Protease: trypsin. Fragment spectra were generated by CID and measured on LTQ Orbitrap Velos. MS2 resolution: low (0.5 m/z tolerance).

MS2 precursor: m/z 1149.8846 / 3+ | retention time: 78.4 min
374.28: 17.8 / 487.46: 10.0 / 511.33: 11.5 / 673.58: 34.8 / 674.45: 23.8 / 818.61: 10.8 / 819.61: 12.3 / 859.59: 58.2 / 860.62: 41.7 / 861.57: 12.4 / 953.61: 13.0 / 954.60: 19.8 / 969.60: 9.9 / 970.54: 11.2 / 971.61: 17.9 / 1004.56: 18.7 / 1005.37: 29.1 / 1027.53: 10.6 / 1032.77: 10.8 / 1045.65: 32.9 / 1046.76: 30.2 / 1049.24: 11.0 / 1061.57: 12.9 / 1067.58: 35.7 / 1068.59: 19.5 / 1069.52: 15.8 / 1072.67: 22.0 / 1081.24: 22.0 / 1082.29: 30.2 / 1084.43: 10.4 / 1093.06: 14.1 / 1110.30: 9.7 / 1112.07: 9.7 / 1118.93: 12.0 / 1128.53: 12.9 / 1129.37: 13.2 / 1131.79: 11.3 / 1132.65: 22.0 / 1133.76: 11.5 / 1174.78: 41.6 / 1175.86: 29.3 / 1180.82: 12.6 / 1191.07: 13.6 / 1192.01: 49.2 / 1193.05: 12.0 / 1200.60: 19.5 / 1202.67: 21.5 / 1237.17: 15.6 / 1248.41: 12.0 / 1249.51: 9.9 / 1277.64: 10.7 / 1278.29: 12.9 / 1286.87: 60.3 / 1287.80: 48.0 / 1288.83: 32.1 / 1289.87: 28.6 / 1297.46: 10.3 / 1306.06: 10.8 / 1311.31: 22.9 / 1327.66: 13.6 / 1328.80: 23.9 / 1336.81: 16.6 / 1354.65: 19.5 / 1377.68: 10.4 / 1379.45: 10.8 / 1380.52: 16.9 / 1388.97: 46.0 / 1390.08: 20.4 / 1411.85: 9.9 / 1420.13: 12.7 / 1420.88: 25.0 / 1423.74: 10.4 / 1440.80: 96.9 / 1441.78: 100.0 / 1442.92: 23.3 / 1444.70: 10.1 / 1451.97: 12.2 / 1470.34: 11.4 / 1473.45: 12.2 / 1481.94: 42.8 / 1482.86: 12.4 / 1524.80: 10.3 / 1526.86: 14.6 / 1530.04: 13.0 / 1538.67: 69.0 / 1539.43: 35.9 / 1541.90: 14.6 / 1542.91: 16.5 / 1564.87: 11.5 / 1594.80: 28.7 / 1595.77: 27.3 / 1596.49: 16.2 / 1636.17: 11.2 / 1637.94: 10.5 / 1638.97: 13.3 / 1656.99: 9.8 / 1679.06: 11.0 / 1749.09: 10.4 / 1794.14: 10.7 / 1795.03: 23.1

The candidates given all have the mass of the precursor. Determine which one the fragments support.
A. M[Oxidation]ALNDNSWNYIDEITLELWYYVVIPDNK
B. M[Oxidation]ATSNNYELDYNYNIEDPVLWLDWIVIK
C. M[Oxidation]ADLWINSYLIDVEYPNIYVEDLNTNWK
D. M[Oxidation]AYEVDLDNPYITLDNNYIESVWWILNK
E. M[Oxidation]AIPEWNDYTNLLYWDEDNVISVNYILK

D.

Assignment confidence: very strong, 99%
Interpreted peaks: y3 = 374.28, y4 = 487.46, b4 = 511.33, y5 = 673.58, y6 = 859.59, b8 = 953.61, y16²⁺ = 1004.56, y8 = 1045.65, b9 = 1067.58, b9 13C = 1068.59, b18²⁺ = 1081.24, y9 = 1174.78, y9 13C = 1175.86, y20²⁺ = 1248.41, y10 = 1287.80, y10 13C = 1288.83, y21²⁺ = 1306.06, b11 = 1327.66, y23²⁺ = 1420.13, b12-NH3 = 1423.74, b12 = 1440.80, b12 13C = 1441.78, b13 = 1541.90, b13 13C = 1542.91, y12 = 1564.87, y13 = 1679.06, y14 = 1794.14